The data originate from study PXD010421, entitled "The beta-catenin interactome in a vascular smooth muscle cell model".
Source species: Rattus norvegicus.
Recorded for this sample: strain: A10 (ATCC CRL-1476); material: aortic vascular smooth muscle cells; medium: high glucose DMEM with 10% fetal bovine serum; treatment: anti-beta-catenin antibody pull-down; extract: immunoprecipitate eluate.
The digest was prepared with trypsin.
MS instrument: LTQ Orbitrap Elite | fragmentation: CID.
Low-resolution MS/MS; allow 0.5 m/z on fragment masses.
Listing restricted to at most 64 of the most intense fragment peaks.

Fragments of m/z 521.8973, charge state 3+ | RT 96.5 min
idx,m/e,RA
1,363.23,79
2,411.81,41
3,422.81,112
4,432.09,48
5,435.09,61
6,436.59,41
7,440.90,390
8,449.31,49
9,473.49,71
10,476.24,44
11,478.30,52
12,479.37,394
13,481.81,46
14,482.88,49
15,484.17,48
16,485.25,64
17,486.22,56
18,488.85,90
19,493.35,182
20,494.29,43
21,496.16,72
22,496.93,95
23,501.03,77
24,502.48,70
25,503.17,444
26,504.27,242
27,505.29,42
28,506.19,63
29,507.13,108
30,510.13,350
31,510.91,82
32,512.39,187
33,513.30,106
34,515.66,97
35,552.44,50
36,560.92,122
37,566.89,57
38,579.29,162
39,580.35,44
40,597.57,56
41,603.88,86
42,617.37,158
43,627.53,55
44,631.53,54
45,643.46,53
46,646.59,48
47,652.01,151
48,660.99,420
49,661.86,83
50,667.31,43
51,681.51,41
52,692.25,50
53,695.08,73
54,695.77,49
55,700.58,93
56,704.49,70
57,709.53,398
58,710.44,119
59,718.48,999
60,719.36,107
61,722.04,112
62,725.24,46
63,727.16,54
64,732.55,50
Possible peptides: {"GADSLENFLFQER and a calcium ion in place of two protons (+37.947 Da), position not fixed by the fragments": "90%"}
Neutral mass: 1562.670 Da
Assignments:
ion	m/z
y_11++	718.48
y_10++	660.99
b_9++	493.35
y_4	579.29
y_9++	617.37
y_8++	560.92
b_7	725.24
y_4 iso1	580.35